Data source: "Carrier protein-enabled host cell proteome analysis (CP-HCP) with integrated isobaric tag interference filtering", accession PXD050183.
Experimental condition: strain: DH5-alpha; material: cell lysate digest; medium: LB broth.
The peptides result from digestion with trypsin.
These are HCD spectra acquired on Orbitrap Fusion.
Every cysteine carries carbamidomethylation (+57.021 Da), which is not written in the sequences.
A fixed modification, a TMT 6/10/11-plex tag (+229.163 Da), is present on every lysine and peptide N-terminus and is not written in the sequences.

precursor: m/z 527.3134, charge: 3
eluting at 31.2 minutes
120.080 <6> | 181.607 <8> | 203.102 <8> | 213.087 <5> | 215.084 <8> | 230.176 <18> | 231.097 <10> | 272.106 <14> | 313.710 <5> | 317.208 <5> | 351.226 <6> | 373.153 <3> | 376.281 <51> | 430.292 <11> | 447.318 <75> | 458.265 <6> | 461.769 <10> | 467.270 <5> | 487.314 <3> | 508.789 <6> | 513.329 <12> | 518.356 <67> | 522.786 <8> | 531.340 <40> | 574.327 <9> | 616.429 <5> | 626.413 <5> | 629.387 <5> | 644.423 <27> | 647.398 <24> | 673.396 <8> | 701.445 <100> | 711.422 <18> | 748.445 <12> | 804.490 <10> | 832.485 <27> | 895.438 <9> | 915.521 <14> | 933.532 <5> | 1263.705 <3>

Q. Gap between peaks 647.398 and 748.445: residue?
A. The residue mass of threonine (T) is 101.048, which matches the gap of 101.047.

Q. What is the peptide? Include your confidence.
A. {"SLTLGMTEAAK": "99%"}

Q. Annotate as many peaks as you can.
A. 376.281 [y1 +K] | 447.318 [y2 +A] | 518.356 [y3 +A] | 647.398 [y4 +E] | 748.445 [y5 +T] | 317.208 [b1 +S] | 430.292 [b2 +L] | 531.340 [b3 +T] | 644.423 [b4 +L] | 701.445 [b5 +G] | 832.485 [b6 +M] | 933.532 [b7 +T] | 629.387 [y4-H2O] | 513.329 [b3-H2O] | 626.413 [b4-H2O] | 915.521 [b7-H2O] | 616.429 [a4] | 804.490 [a6]

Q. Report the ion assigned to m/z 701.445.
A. m/z 701.445 is labelled b5, which refers to the first 5 residues (SLTLG), charge 1+.